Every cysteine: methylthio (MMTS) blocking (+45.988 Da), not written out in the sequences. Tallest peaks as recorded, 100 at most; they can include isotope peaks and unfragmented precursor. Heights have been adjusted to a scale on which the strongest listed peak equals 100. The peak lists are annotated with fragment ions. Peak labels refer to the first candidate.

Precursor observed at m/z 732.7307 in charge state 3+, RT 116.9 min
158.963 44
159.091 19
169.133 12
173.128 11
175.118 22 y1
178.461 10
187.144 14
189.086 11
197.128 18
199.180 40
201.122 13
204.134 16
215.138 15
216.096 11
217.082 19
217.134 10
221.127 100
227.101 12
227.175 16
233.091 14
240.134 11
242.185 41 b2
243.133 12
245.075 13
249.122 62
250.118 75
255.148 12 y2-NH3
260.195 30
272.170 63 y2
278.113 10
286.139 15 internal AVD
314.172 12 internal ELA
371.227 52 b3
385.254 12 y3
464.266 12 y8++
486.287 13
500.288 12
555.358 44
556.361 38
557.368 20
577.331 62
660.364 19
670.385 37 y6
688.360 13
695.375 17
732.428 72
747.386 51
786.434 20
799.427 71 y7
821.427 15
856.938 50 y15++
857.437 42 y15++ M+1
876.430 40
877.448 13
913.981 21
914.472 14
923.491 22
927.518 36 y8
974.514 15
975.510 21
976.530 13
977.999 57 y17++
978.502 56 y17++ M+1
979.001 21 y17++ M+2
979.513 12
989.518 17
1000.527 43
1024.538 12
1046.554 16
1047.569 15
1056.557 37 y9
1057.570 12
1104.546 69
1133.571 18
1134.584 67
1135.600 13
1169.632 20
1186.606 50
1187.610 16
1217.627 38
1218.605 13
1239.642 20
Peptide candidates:
- IKELAVDEELEKEDGLIPR (99%)
PTMs: none
Formula: C96H162N24O34
Explained intensity: 28%
Source protein: Nuclear protein localization protein 4 (NPL4, P33755)
Taxon: Saccharomyces cerevisiae
Precursor neutral mass: 2195.170 Da
Order not fixed by the main ion series: I1-K2, A5-L10, D14-L16

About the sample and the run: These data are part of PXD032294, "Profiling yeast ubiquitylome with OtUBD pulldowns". This sample is of Saccharomyces cerevisiae origin. Recorded for this sample: material: whole cell lysate, affinity pulldown eluate; medium: YPD; time: mid-exponential phase. The digestion used trypsin. The instrument in this experiment was Q Exactive.